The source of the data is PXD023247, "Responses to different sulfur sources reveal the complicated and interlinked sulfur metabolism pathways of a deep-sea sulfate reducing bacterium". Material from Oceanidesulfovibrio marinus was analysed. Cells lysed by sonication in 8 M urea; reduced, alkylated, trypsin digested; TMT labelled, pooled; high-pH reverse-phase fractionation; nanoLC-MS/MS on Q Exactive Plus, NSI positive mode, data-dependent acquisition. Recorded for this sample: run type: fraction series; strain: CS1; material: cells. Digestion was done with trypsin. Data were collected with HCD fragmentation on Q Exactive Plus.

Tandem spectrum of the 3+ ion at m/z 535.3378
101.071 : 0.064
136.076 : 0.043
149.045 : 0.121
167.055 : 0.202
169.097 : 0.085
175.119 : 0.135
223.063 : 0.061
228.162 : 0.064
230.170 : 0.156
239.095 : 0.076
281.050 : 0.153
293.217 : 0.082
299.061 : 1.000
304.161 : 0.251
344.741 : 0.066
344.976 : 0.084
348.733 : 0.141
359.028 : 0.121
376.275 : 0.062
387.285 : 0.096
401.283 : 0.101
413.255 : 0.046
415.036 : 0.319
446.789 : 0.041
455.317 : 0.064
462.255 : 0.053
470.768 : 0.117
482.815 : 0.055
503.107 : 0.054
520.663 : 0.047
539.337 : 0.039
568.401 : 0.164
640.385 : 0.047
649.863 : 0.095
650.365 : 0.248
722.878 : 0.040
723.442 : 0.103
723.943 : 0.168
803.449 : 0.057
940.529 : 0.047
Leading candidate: (+229.16)-K(+229.16)TIYTYK(+229.16) (good)
Modified residues: a TMT 6/10/11-plex tag on the N-terminus, a TMT 6/10/11-plex tag on K1 and a TMT 6/10/11-plex tag on K7 | Formula: C68[13C]12H129N12[15N]3O18 | Intensity explained: 13% | Protein: Tripartite tricarboxylate transporter substrate binding protein (DQK91_02585, A0A6P1ZQS4) | Protein positions: 106-112 | Measured neutral mass: 1602.992 Da | Stretches of unproven order: K1-T2
Ions assigned: 136.076 Imm-Y | 230.170 intact tag | 344.741 b2++ | 376.275 y1 | 401.283 b3++ | 482.815 b4++ | 539.337 y2 | 640.385 y3 | 803.449 y4